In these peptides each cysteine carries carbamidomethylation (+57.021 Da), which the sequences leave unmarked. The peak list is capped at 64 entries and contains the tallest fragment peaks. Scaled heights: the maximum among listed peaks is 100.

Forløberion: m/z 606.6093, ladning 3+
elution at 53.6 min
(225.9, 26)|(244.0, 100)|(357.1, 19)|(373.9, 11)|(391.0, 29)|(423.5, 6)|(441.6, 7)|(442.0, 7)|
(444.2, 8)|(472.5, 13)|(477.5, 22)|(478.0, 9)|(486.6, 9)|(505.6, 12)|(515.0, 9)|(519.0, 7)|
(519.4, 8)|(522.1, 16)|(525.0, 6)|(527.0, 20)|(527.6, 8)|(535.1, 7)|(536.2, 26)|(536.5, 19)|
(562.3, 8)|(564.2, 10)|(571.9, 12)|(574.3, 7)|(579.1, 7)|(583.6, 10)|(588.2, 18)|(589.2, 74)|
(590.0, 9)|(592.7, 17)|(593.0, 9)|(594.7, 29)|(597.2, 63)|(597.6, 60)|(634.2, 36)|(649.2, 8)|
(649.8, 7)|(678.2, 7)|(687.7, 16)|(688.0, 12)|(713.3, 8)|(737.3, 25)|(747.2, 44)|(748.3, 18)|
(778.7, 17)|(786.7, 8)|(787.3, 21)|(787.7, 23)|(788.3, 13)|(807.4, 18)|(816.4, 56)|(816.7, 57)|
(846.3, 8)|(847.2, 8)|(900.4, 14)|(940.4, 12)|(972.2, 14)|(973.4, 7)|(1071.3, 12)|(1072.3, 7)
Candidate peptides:
1) N[Deamidated]AGTVDHEFVLDQEDK | 95%
Mods: deamidation on N1
Formula: C77H116N20O31
Theoretical neutral mass: 1816.8115 Da
Precursor error: -3.0 ppm
Explained intensity: 41%
Bond coverage: 9 of 15
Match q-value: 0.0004
Residues whose order the peaks leave open: N1-A2, D6-F9, E14-K16
Ion assignments:
(225.9, 26) b3-H2O|(244.0, 100) b3|(357.1, 19) n/a|(373.9, 11) n/a|(391.0, 29) y3|(423.5, 6) y7^2|(441.6, 7) n/a|(442.0, 7) n/a|
(444.2, 8) b5|(472.5, 13) n/a|(477.5, 22) n/a|(478.0, 9) n/a|(486.6, 9) b9^2|(505.6, 12) n/a|(515.0, 9) n/a|(519.0, 7) y4|
(519.4, 8) n/a|(522.1, 16) n/a|(525.0, 6) n/a|(527.0, 20) n/a|(527.6, 8) n/a|(535.1, 7) n/a|(536.2, 26) b10^2|(536.5, 19) n/a|
(562.3, 8) n/a|(564.2, 10) n/a|(571.9, 12) n/a|(574.3, 7) n/a|(579.1, 7) n/a|(583.6, 10) n/a|(588.2, 18) n/a|(589.2, 74) n/a|
(590.0, 9) n/a|(592.7, 17) b11^2|(593.0, 9) n/a|(594.7, 29) n/a|(597.2, 63) n/a|(597.6, 60) n/a|(634.2, 36) y5|(649.2, 8) n/a|
(649.8, 7) n/a|(678.2, 7) b7-H2O|(687.7, 16) y11^2|(688.0, 12) n/a|(713.3, 8) n/a|(737.3, 25) y12^2|(747.2, 44) y6|(748.3, 18) y6 isotope|
(778.7, 17) n/a|(786.7, 8) n/a|(787.3, 21) n/a|(787.7, 23) y13^2|(788.3, 13) n/a|(807.4, 18) n/a|(816.4, 56) n/a|(816.7, 57) y14^2|
(846.3, 8) y7|(847.2, 8) n/a|(900.4, 14) n/a|(940.4, 12) n/a|(972.2, 14) b9|(973.4, 7) b9 isotope|(1071.3, 12) b10|(1072.3, 7) b10 isotope

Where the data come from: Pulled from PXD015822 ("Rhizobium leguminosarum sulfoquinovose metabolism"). The material is from Rhizobium cf. leguminosarum. Whole-cell lysates in SDS buffer, acetone precipitation, urea/thiourea resuspension, TCEP reduction, chloroacetamide alkylation, overnight trypsin digestion, C18 StageTip cleanup; label-free DDA on LTQ Orbitrap Elite. Sample conditions: material: whole cell lysate; treatment: sulfoquinovose. Digestion of the proteins employed trypsin. Which instrument and fragmentation? LTQ Orbitrap Elite and CID. Fragments were measured at unit resolution, so match them within 0.5 m/z.